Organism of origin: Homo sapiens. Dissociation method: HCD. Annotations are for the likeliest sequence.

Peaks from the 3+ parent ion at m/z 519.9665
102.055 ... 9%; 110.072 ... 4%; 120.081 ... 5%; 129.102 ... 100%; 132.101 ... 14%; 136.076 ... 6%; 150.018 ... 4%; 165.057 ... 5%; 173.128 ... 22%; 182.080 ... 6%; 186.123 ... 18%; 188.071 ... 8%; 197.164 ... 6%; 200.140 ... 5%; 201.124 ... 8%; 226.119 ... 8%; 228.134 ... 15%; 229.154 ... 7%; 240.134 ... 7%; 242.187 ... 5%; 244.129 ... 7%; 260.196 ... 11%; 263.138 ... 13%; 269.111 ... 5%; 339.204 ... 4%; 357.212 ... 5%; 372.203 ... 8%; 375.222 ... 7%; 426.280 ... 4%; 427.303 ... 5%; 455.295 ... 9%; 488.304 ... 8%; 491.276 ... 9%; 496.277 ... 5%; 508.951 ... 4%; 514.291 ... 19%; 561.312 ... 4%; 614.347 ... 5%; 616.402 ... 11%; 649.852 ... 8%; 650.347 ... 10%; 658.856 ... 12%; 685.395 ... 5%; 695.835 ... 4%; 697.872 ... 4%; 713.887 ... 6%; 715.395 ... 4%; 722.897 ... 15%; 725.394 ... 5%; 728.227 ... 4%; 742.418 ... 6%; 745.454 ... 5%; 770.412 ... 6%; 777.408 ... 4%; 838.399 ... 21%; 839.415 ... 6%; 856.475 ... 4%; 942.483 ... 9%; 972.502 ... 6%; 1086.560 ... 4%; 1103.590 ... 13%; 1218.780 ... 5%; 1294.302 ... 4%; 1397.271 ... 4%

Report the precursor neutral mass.
Take the m/z, subtract 1.00728, multiply what remains by 3, and you get 1556.878 Da.

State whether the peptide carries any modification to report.
No reportable modification.

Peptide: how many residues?
13 amino acid residues.

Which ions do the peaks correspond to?
132.101	y1 +L
260.196	y2 +K
375.222	y3 +D
488.304	y4 +I
616.402	y5 +K
745.454	y6 +E
1103.590	y9 +TEQ
658.856	y11 2+ +NV
715.395	y12 2+ +L
242.187	b2 +KL
455.295	b4 +NV
685.395	b6 +TE
942.483	b8 +QE
649.852	b11 2+ +KID
713.887	b12 2+ +K
357.212	y3-H2O
856.475	y7-NH3
1086.560	y9-NH3
650.347	y11-NH3 2+
339.204	b3-NH3
427.303	a4
514.291	parent-NH3 3+
102.055	imm. E

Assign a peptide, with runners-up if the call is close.
KLNVTEQEKIDKL
Conf.: near certain, 99%